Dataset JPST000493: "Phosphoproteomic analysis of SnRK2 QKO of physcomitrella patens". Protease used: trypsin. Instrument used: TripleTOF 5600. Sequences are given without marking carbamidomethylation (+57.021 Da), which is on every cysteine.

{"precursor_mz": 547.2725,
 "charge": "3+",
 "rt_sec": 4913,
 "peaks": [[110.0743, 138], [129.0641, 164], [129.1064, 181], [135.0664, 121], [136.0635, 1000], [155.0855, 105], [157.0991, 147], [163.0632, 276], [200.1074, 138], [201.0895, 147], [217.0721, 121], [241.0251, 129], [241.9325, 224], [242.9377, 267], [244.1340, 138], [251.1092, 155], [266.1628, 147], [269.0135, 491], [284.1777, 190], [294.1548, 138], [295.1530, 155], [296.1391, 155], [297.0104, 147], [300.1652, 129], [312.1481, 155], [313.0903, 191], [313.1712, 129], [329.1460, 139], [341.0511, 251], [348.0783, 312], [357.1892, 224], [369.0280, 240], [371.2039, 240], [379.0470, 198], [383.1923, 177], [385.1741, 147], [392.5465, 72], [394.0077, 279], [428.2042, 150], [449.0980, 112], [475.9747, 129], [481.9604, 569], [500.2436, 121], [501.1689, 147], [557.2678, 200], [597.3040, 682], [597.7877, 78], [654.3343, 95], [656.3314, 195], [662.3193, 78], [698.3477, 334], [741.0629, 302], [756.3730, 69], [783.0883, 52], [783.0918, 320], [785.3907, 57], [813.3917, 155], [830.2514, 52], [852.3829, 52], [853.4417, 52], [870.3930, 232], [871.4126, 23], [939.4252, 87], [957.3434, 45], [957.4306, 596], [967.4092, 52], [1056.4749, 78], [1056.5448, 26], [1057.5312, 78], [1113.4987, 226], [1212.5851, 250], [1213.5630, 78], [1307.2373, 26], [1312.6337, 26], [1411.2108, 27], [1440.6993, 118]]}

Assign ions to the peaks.
371.2039 is y3, 500.2436 is y4, 597.3040 is y5, 698.3477 is y6, 870.3930 is y8, 957.4306 is y9, 557.2678 is y11^2, 1212.5851 is y12, 656.3314 is y13^2, 1440.6993 is y14, 756.3730 is y15^2, 129.0641 is b2, 329.1460 is b4, 266.1628 is y2-H2O, 852.3829 is y8-H2O, 939.4252 is y9-H2O, 597.7877 is y12-H2O^2

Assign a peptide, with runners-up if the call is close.
AGAEVVGVSGDTPESHK
Confidence: 90%
Also possible: none

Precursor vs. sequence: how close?
That is an error of +6.5 ppm, since the calculated m/z is 547.2689.

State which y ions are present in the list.
y3, y4, y5, y6, y8, y9, y11, y12, y13, y14 and y15.

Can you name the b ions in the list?
b2 and b4.